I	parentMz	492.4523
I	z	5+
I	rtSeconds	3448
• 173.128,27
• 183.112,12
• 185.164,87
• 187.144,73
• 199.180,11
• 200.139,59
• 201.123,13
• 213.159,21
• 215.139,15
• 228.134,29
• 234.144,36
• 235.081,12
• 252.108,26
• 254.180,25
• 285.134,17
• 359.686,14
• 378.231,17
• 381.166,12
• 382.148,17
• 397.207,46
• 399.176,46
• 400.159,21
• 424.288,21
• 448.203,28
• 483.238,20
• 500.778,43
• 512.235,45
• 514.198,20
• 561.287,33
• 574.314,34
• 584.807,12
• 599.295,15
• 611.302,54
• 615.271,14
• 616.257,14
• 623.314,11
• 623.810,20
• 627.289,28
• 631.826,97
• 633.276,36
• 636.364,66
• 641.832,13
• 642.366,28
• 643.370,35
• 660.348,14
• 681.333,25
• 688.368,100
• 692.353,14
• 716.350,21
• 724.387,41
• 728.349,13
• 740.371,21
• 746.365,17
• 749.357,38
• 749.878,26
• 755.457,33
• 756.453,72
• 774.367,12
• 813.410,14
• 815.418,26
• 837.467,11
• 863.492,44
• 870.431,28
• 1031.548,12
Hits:
* FNHFSLTLNTNHGHILVDYSK isolated at M+1 (0.55)
* FNHFSLTLN[Deamidated]TNHGHILVDYSK (0.35)
Either deamidation, or the instrument picked a heavier isotope.
Taxon: Homo sapiens
Fragment ions (first sequence):
234.144 y2
397.207 y3
512.235 y4
611.302 y5
724.387 y6
837.467 y7
1031.548 y9
584.807 y10^2
641.832 y11^2
692.353 y12^2
399.176 b3
633.276 b5
746.365 b6
740.371 y13-18^2
381.166 b3-18
382.148 b3-17
615.271 b5-18
616.257 b5-17
728.349 b6-18

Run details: Origin (species): Homo sapiens. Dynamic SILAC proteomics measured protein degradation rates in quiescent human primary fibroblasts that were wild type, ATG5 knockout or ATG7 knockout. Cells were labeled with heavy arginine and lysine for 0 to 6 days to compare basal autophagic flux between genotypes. The sample: strain: HCA2-hTert; material: primary fibroblasts; genotype: ATG7 knockout; treatment: heavy SILAC labeling (13C6 Arg, 13C6 Lys); time: 4 days of labeling; medium: SILAC MEM with 15% dialyzed FBS; setting: confluent quiescent culture. The proteins were cleaved with trypsin. The experiment used HCD for fragmentation.